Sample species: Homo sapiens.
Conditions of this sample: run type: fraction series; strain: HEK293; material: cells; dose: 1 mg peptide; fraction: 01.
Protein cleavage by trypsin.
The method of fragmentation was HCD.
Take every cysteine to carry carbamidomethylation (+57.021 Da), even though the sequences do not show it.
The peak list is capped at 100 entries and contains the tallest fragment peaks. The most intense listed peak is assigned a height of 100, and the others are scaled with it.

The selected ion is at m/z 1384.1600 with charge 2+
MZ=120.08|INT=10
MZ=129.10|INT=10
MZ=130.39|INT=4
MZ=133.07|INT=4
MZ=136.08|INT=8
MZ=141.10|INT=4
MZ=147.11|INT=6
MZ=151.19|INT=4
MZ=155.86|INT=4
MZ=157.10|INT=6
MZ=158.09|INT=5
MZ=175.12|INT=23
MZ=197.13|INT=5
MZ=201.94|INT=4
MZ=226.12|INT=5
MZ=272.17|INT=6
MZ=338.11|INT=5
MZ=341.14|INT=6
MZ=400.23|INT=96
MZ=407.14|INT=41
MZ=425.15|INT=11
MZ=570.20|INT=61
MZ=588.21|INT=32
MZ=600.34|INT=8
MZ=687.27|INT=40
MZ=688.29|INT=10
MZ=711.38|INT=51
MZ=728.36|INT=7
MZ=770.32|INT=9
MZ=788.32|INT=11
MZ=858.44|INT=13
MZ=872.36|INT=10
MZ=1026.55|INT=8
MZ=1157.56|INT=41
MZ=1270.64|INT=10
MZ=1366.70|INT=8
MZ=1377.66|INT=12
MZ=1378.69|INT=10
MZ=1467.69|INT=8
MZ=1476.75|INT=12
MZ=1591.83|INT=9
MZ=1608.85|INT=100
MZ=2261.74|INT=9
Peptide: [Carbamyl]-MYSYVTEELPQLINANFPVDPQR
Assignment confidence: 0.90
Other contenders: none in contention
Molecular formula: C124H187N31O39S
Bond coverage: 12 of 22
Source protein: S-formylglutathione hydrolase (ESD, P10768)
Protein's organism: Homo sapiens
Observed mass: 2766.305 Da
Order not fixed by the main ion series: M1-Y2, E7-L9, P10-L12, N14-N16, P18-D20, P21-Q22
Assignments: y14 1608.85, y3 400.23, b4-H2O 570.20, y6 711.38, b3-H2O 407.14, y10 1157.56, b5 687.27, b4 588.21, y1 175.12, y7 858.44, b6 788.32, b3 425.15, F immonium 120.08, y11 1270.64, y14-NH3 1591.83, b6-H2O 770.32, y12-NH3 1366.70, Y immonium 136.08, internal DPQ 341.14, b2 338.11, internal PQ 226.12, internal PV 197.13, y1-NH3 158.09